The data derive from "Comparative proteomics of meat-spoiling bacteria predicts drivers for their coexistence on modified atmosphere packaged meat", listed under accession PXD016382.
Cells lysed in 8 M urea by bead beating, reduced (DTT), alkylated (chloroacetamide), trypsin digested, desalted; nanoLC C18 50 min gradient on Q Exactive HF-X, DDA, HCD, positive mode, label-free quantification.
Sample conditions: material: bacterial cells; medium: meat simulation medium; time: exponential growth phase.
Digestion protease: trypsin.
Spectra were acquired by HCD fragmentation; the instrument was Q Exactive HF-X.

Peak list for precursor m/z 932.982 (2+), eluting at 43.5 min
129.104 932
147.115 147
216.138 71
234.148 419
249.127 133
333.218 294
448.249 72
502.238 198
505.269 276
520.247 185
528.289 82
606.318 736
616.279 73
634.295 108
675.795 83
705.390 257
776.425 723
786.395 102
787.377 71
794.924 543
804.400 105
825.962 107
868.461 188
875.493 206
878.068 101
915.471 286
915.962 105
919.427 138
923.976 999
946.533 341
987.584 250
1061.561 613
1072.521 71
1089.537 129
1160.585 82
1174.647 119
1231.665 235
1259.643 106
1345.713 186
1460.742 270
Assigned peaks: 147.115 (y(1) +K), 234.148 (y(2) +S), 333.218 (y(3) +V), 448.249 (y(4) +D), 505.269 (y(5) +G), 606.318 (y(6) +T), 705.390 (y(7) +V), 776.425 (y(8) +A), 875.493 (y(9) +V), 946.533 (y(10) +A), 1061.561 (y(11) +D), 1174.647 (y(12) +I), 1231.665 (y(13) +G), 1345.713 (y(14) +N), 1460.742 (y(15) +D), 794.924 (y(16)++ +K), 868.461 (y(17)++ +F), 520.247 (b(4)), 634.295 (b(5) +N), 804.400 (b(7) +GI), 919.427 (b(8) +D), 1089.537 (b(10) +AV), 1259.643 (b(12) +AV), 129.104 (y(1)-H2O), 216.138 (y(2)-H2O), 502.238 (b(4)-H2O), 616.279 (b(5)-H2O), 786.395 (b(7)-H2O), 787.377 (b(7)-NH3), 249.127 (a(2)), 923.976 (precursor-H2O++)
Suggested sequence: EFKDNGIDAVAVTGDVSK
Chance of being right: 99%
Modified residues: none | Formula: C80H129N21O30 | Intensity explained: 88% | Cleavages seen: 17 of 17 | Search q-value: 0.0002 | Order not fixed by the main ion series: none